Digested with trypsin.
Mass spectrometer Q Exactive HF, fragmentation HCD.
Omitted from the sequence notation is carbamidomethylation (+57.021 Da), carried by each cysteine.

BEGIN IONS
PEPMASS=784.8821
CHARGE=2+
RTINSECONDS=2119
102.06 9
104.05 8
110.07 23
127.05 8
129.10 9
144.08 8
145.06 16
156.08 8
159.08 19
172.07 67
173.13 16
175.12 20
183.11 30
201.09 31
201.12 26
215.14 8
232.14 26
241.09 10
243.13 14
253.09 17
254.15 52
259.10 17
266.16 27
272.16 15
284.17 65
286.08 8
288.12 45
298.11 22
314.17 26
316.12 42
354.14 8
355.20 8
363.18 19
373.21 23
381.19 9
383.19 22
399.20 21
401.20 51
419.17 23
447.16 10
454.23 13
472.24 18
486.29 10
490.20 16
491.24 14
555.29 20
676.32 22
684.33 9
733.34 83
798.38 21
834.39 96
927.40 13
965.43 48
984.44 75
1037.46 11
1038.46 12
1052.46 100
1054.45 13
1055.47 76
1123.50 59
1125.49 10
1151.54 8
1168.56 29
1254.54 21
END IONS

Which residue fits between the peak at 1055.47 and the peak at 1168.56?
Spacing 113.09 -> leucine or isoleucine (L/I), residue mass 113.08.

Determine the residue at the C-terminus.
K, that is, lysine.

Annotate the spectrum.
284.17 [y2 +HK]; 399.20 [y3 +D]; 555.29 [y5 +GV]; 684.33 [y6 +E]; 798.38 [y7 +N]; 984.44 [y9 +GE]; 1055.47 [y10 +A]; 1168.56 [y11 +L]; 201.12 [b2 +LS]; 272.16 [b3 +A]; 401.20 [b4 +E]; 129.10 [y1-H2O]; 266.16 [y2-H2O]; 381.19 [y3-H2O]; 1037.46 [y10-H2O]; 1151.54 [y11-NH3]; 183.11 [b2-H2O]; 254.15 [b3-H2O]; 383.19 [b4-H2O]; 173.13 [a2]; 373.21 [a4]; 288.12 [internal SAE]; 314.17 [internal AEL]; 102.06 [immonium E]; 110.07 [immonium H]; 1038.46 [y10-H2O isotope]

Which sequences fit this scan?
LSAELAGENEGVDHK [0.99]